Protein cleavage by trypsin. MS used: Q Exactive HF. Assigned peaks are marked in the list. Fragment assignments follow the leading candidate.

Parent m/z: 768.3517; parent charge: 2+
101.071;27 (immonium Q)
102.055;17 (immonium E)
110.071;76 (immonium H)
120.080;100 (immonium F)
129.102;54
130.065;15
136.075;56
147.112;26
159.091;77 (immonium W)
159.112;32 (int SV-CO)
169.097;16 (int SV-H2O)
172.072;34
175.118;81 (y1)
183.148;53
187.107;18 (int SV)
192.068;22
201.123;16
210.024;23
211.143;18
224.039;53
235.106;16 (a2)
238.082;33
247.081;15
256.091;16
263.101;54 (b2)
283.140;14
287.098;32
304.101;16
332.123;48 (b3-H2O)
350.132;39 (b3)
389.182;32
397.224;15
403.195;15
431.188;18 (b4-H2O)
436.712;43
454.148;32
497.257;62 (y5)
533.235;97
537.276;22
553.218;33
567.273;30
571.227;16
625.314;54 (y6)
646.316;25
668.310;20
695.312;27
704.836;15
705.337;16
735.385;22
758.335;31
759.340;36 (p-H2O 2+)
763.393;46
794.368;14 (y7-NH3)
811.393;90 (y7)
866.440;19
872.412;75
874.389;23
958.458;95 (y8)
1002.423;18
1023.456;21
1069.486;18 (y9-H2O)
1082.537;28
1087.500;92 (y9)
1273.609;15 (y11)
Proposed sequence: FDSVEFWQGGAHR (confidence 99%)
Modified residues: none | Elemental formula: C70H94N20O20 | Calculated monoisotopic mass: 1534.6953 Da | Precursor error: -4.2 ppm | Residues whose order the peaks leave open: F1-D2, G9-H12